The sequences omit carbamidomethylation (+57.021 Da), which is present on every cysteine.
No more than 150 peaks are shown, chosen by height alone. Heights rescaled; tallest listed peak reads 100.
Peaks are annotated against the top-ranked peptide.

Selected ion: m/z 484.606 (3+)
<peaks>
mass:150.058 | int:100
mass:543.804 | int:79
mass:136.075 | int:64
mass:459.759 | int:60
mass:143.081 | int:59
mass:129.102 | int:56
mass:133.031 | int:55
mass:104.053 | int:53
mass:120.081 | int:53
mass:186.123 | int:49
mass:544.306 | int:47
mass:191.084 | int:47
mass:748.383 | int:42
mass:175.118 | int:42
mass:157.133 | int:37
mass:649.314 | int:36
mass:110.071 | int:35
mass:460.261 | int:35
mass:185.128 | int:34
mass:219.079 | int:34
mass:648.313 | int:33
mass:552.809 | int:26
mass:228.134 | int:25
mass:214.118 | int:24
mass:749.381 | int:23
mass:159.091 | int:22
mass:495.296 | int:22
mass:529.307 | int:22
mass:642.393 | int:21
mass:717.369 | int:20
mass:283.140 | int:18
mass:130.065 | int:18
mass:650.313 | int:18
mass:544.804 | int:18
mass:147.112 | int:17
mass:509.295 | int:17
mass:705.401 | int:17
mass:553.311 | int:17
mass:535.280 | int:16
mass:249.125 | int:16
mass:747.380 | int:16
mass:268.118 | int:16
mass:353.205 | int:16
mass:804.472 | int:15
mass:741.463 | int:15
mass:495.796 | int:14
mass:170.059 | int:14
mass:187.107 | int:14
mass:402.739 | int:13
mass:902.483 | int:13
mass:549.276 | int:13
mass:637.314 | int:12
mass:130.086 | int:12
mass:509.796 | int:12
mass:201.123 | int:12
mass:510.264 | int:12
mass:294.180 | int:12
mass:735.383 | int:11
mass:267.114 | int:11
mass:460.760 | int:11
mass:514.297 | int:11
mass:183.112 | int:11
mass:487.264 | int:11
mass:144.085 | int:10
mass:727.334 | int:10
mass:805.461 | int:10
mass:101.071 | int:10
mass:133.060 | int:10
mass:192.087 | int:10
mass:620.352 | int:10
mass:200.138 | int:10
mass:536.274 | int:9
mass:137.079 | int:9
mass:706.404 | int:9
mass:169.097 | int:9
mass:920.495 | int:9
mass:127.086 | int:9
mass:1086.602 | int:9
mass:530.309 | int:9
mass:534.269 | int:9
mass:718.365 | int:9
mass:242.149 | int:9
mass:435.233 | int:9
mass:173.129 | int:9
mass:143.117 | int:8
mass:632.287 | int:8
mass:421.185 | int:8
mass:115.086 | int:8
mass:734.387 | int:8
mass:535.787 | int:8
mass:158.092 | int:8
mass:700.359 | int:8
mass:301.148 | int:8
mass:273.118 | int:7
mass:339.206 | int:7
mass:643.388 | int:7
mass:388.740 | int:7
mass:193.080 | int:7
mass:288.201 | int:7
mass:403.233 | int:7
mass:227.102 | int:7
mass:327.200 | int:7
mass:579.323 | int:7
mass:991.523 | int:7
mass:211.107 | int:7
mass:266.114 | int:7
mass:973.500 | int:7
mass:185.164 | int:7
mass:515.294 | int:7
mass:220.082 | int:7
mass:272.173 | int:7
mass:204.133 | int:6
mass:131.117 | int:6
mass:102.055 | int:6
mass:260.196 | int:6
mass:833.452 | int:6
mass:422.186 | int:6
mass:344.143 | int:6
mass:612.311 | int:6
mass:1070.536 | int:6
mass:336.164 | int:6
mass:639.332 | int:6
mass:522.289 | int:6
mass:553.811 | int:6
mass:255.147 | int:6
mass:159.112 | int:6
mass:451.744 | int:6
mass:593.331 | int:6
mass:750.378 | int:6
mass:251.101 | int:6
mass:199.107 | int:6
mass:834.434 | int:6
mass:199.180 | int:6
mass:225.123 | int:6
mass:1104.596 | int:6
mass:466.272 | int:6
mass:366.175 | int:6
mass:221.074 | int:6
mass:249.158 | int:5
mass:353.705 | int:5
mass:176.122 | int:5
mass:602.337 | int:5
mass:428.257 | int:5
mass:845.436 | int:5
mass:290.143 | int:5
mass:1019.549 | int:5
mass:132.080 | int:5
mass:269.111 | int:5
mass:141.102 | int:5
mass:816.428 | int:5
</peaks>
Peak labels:
150.058	y1
249.125	y2
185.128	b2
242.149	b3
705.401	b7
353.205	b7++
804.472	b8
402.739	b8++
459.759	b9++
509.295	b10++
552.809	b11++
602.337	b12++
1086.602	b11-H2O
543.804	b11-H2O++
157.133	a2
283.140	internal NVS-H2O
301.148	internal NVS
327.200	internal KPT
336.164	internal PTH
435.233	internal PTHV
549.276	internal PTHVN
104.053	imm(M)
110.071	imm(H)
353.705	b7++ isotope
460.261	b9++ isotope
460.760	b9++ 2nd isotope
509.796	b10++ isotope
544.306	b11-H2O++ isotope
544.804	b11-H2O++ 2nd isotope
553.311	b11++ isotope
553.811	b11++ 2nd isotope
706.404	b7 isotope
Assignment: LAGKPTHVNVSVVM, 0.99
Molecular formula: C64H110N18O18S; Explained intensity: 32%; From protein: Isoform 1 of Immunoglobulin heavy constant alpha 1 (IGHA1, P01876-1); Position in protein: 332-345; Precursor neutral mass: 1450.796 Da; Peptide ends: one end was not made by the enzyme; Residues the ladder does not order: L1-A2, K4-H7

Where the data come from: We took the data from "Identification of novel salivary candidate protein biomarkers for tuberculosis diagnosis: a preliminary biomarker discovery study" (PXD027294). The sample originates from Homo sapiens. Sample details: material: saliva. Digest: trypsin. Fragmentation: HCD; instrument: Q Exactive.